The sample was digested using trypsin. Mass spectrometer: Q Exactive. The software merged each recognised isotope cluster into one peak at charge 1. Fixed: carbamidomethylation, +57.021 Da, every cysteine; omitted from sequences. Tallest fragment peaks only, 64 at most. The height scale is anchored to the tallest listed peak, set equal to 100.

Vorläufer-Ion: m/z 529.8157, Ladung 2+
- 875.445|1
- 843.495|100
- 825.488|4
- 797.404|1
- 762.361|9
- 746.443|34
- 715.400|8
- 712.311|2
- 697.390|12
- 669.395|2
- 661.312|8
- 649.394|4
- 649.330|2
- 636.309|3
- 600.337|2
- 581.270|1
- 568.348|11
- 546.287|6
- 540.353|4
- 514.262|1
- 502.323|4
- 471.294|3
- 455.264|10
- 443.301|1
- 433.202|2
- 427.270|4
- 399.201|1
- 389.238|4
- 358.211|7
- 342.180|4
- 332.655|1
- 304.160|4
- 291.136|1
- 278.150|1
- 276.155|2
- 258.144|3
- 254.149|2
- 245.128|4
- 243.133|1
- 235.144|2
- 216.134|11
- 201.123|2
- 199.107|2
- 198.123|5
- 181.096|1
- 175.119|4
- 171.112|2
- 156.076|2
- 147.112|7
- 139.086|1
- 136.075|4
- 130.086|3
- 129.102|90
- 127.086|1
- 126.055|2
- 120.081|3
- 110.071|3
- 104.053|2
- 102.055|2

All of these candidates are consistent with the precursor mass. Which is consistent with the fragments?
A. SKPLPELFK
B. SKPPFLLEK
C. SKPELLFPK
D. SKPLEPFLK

Option B.

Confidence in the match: 99%
Peak assignments:
* 102.055 = immonium E
* 120.081 = immonium F
* 129.102 = y1-H2O
* 130.086 = y1-NH3
* 147.112 = y1
* 198.123 = b2-H2O
* 199.107 = b2-NH3
* 216.134 = b2
* 243.133 = internal LE
* 245.128 = internal PF
* 258.144 = y2-H2O
* 276.155 = y2
* 342.180 = internal PPF
* 358.211 = internal PFL
* 389.238 = y3
* 455.264 = internal PPFL
* 471.294 = internal PFLL
* 502.323 = y4
* 568.348 = internal PPFLL
* 600.337 = internal PFLLE
* 649.394 = y5
* 697.390 = internal PPFLLE
* 746.443 = y6
* 825.488 = y7-H2O
* 843.495 = y7